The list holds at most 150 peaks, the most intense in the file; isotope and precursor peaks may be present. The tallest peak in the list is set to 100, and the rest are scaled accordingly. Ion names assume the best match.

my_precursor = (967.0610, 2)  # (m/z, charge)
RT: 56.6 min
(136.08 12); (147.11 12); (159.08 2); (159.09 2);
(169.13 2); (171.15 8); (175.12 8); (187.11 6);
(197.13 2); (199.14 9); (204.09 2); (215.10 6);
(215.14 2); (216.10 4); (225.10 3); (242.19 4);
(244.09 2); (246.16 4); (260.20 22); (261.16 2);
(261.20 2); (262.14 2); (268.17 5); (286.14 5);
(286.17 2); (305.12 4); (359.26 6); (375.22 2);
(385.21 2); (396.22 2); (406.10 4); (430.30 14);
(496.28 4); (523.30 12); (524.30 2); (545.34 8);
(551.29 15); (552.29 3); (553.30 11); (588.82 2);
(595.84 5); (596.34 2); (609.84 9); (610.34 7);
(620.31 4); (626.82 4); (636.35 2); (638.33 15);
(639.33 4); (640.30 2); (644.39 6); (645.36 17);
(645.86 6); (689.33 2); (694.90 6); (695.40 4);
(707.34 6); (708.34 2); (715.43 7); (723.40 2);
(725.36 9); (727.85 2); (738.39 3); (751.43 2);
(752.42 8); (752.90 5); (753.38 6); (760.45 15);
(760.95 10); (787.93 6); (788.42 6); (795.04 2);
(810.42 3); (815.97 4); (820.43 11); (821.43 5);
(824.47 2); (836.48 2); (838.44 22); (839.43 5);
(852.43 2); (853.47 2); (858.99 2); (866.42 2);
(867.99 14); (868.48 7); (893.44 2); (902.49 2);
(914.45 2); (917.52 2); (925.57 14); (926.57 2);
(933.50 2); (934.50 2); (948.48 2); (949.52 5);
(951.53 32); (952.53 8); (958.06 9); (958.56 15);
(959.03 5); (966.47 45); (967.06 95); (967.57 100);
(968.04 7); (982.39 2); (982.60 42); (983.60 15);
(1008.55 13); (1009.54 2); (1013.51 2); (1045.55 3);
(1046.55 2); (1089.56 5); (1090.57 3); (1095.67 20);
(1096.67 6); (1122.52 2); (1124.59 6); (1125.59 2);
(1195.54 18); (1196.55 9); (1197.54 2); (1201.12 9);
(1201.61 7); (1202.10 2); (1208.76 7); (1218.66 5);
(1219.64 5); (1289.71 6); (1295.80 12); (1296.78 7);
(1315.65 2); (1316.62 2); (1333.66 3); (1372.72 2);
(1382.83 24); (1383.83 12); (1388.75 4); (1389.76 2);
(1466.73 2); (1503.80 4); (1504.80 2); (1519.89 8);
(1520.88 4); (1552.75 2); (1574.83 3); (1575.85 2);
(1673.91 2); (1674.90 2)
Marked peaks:
m/z 147.11: y1
m/z 260.20: y2
m/z 359.26: y3
m/z 430.30: y4
m/z 545.34: y5
m/z 644.39: y6
m/z 715.43: y7
m/z 925.57: y9
m/z 982.60: y10
m/z 1095.67: y11
m/z 1208.76: y12
m/z 1295.80: y13
m/z 1382.83: y14
m/z 1519.89: y15
m/z 760.45: y15^2+
m/z 824.47: y16^2+
m/z 867.99: y17^2+
m/z 917.52: y18^2+
m/z 199.14: b2
m/z 286.17: b3
m/z 551.29: b5
m/z 638.33: b6
m/z 725.36: b7
m/z 838.44: b8
m/z 951.53: b9
m/z 1008.55: b10
m/z 553.30: b11^2+
m/z 609.84: b12^2+
m/z 1289.71: b13
m/z 645.36: b13^2+
m/z 694.90: b14^2+
m/z 1503.80: b15
m/z 752.42: b15^2+
m/z 1574.83: b16
m/z 787.93: b16^2+
m/z 1673.91: b17
m/z 242.19: y2-H2O
m/z 751.43: y15-H2O^2+
m/z 815.97: y16-NH3^2+
m/z 858.99: y17-H2O^2+
m/z 268.17: b3-H2O
m/z 396.22: b4-H2O
m/z 620.31: b6-H2O
m/z 707.34: b7-H2O
m/z 820.43: b8-H2O
m/z 933.50: b9-H2O
m/z 636.35: b13-H2O^2+
m/z 171.15: a2
m/z 523.30: a5
m/z 958.06: parent-H2O^2+
m/z 958.56: parent-NH3^2+
m/z 967.06: parent^2+
m/z 187.11: internal-VS
m/z 215.10: internal-VD
m/z 216.10: internal-SQ
m/z 225.10: internal-HS
m/z 286.14: internal-AVD
m/z 385.21: internal-VDAV
m/z 496.28: internal-PLAVD
m/z 261.20: y2 isotope
m/z 524.30: a5 isotope
m/z 552.29: b5 isotope
m/z 610.34: b12^2+ isotope
m/z 639.33: b6 isotope
m/z 645.86: b13^2+ isotope
m/z 695.40: b14^2+ isotope
m/z 708.34: b7-H2O isotope
m/z 760.95: y15^2+ isotope
m/z 821.43: b8-H2O isotope
m/z 868.48: y17^2+ isotope
m/z 926.57: y9 isotope
m/z 934.50: b9-H2O isotope
m/z 952.53: b9 isotope
m/z 967.57: parent^2+ isotope
m/z 983.60: y10 isotope
m/z 1096.67: y11 isotope
m/z 1383.83: y14 isotope
m/z 1504.80: b15 isotope
m/z 1674.90: b17 isotope
Proposed sequence: VVSQHSSLLGPLAVDAVLK - secure
Mods: none
Formula: C87H149N23O26
Theoretical neutral mass: 1932.1044 Da
Explained intensity: 74%
Protein: T-complex protein 1 subunit delta (PSYICH_LOCUS4729, A0A9P0GAJ2)
Position in protein: 168-186
Measured neutral mass: 1932.107 Da

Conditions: The sample derives from Psylliodes chrysocephalus. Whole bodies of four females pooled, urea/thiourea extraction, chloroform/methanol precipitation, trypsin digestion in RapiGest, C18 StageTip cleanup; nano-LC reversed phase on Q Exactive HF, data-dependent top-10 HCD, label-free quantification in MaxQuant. Conditions of this sample: material: whole body, adult females (pool of 4). The protease here was trypsin. Tandem mass spectra were obtained by HCD.